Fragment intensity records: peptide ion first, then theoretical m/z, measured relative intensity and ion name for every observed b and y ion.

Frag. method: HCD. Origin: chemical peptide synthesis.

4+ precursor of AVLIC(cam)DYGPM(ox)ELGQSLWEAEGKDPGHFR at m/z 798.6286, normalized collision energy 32
171.113 : 409 [b2]
175.119 : 133 [y1]
284.197 : 506 [b3]
307.164 : 26 [y5^2+]
322.187 : 55 [y2]
397.281 : 102 [b4]
457.236 : 49 [y8^2+]
557.275 : 37 [y10^2+]
613.320 : 999 [y5]
672.339 : 31 [b6]
714.836 : 115 [y12^2+]
728.347 : 97 [y6]
767.364 : 143 [y20^3+]
771.378 : 111 [y13^2+]
786.371 : 42 [y21^3+]
814.894 : 125 [y14^2+]
835.402 : 64 [b7]
856.442 : 59 [y7]
878.924 : 49 [y15^2+]
892.423 : 86 [b8]
907.434 : 387 [y16^2+]
913.464 : 101 [y8]
963.977 : 105 [y17^2+]
1028.498 : 95 [y18^2+]
1042.506 : 56 [y9]
1113.544 : 80 [y10]
1150.542 : 50 [y20^2+]
1179.053 : 43 [y21^2+]
1242.586 : 36 [y11]
1428.666 : 30 [y12]

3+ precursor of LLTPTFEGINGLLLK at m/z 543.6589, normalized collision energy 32
147.113 : 179 [y1]
227.175 : 57 [b2]
260.197 : 154 [y2]
328.223 : 16 [b3]
329.218 : 23 [y6^2+]
373.281 : 158 [y3]
385.760 : 26 [y7^2+]
486.365 : 41 [y4]
543.386 : 403 [y5]
657.429 : 999 [y6]
770.513 : 53 [y7]
827.535 : 172 [y8]
859.456 : 19 [b8]
956.578 : 34 [y9]

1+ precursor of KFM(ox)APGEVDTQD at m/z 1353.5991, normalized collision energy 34
262.103 : 25 [y2]
276.171 : 16 [b2]
363.151 : 39 [y3]
423.206 : 51 [b3]
478.178 : 22 [y4]
494.243 : 175 [b4]
577.246 : 31 [y5]
648.317 : 22 [b6]
777.360 : 106 [b7]
860.363 : 999 [y8]
876.428 : 119 [b8]
931.400 : 172 [y9]
991.455 : 155 [b9]
1092.503 : 25 [b10]
1220.562 : 46 [b11]